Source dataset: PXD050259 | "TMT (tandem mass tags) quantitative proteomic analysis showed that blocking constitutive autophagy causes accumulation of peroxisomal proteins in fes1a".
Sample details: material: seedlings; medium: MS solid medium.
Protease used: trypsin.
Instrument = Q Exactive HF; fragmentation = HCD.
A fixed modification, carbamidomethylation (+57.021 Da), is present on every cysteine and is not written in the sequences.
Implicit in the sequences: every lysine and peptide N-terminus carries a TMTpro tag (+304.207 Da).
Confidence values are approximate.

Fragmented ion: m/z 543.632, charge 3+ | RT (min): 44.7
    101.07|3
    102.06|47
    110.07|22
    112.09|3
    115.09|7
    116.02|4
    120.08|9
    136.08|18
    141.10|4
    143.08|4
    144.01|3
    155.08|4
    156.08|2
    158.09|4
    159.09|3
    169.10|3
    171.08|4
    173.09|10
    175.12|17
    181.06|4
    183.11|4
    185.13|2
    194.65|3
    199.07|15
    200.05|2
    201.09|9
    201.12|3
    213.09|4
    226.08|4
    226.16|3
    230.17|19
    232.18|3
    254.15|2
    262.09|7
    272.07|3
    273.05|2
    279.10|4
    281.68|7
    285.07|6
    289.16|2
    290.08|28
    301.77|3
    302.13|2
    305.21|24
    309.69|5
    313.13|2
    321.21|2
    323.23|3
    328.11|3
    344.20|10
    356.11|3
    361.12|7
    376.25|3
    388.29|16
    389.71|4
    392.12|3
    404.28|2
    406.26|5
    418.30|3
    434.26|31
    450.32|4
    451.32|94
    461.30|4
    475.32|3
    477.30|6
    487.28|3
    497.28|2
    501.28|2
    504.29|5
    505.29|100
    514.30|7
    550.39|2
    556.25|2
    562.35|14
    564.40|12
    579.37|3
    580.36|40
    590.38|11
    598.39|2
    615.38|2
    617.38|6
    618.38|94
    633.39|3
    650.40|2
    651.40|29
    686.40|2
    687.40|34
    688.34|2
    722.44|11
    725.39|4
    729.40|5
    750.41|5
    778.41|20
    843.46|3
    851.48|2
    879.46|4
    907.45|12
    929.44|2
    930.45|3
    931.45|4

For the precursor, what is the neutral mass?
The neutral mass is 1627.874 Da, from (m/z − 1.00728) × 3.

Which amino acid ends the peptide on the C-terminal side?
Lysine (K).

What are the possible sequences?
EAICEAAEK, probability 99%

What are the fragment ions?
451.32 y1, 226.16 y1^2+, 580.36 y2, 651.40 y3, 722.44 y4, 851.48 y5, 434.26 b1, 505.29 b2, 618.38 b3, 778.41 b4, 907.45 b5, 562.35 y2-18, 281.68 y2-18^2+, 633.39 y3-18, 487.28 b2-18, 406.26 a1, 477.30 a2, 590.38 a3, 750.41 a4, 879.46 a5, 115.09 AA-28 internal, 143.08 AA internal, 173.09 EA-28 internal, 185.13 AI internal, 201.09 EA internal, 262.09 CE-28 internal, 272.07 CE-18 internal, 290.08 CE internal, 361.12 CEA internal, 102.06 immonium E, 305.21 tag ion

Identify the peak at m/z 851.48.
m/z: 851.48 | Ion: y5 | Description: the last 5 residues (EAAEK), charge 1+

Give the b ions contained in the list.
b1, b2, b3, b4 and b5.